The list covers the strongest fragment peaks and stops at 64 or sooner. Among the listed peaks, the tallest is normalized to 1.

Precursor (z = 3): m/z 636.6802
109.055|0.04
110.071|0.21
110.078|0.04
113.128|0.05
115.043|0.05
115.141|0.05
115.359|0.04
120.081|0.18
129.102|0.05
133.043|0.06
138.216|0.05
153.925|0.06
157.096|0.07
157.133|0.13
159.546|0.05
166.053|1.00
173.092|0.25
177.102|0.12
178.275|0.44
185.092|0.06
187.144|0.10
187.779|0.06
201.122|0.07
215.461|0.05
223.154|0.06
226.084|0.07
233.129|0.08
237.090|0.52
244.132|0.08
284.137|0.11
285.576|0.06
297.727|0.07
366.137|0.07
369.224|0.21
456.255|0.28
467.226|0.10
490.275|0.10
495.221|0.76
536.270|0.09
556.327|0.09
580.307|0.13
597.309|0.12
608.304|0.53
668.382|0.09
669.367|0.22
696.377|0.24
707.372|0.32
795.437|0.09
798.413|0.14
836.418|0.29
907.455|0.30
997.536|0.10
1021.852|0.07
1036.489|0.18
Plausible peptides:
#1 SRPAQGVVTTLENVSPPR | probable
Modifications: none; Explained intensity: 17%; Bonds covered: 8 of 17; Source protein: Fibronectin (FN1, P02751); Position in protein: 1892-1909; Specificity: one end was not made by the enzyme; Stretches of unproven order: S1-G6, N13-V14, P16-R18
Interpreted peaks: {"y4": 456.255, "b7": 696.377, "y6": 669.367, "y3": 369.224, "y7": 798.413, "b6": 597.309, "b10": 997.536, "b8": 795.437, "a7": 668.382}

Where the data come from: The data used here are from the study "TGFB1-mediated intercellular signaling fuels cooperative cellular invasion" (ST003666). Source organism: Homo sapiens. The sample: material: conditioned medium; strain: leader subpopulation. The digest was prepared with trypsin. Instrument: Thermo Orbitrap Fusion Lumos Tribrid (fragmentation by HCD).